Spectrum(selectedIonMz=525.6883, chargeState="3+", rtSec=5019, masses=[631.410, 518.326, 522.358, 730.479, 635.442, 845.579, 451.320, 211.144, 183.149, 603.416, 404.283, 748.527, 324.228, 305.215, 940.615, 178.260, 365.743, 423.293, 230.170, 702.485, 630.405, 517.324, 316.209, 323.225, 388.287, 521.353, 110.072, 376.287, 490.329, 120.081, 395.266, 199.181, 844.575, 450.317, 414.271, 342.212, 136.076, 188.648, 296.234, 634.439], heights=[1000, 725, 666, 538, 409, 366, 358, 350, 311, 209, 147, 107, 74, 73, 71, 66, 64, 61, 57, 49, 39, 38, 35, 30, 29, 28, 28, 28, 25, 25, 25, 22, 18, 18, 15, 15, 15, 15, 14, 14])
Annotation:
451.320: y1
522.358: y2
635.442: y3
748.527: y4
845.579: y5
423.293: y5++
404.283: b1
518.326: b2
631.410: b3
730.479: b4
940.615: b6
376.287: a1
490.329: a2
603.416: a3
702.485: a4
183.149: int PI-CO
211.144: int PI
324.228: int PIL
395.266: int PILA
305.215: whole tag
Candidate sequences:
* [+304.2071]-VNIVPILAK[+304.2071] (confidence 65%)
* [+304.2071]-VNIVPLIAK[+304.2071] (confidence 35%)

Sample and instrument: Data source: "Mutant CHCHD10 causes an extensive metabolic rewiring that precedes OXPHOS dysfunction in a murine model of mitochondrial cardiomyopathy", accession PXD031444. Species of origin: Mus musculus. Heart tissue was minced, homogenized and lysed in 9 M urea, 50 mM Tris pH 8 with phosphatase and protease inhibitors. LC-MS/MS was run on an Orbitrap Fusion Lumos. Proteolytic enzyme: trypsin. The measurements used Orbitrap Fusion Lumos as the mass spectrometer and HCD for fragmentation.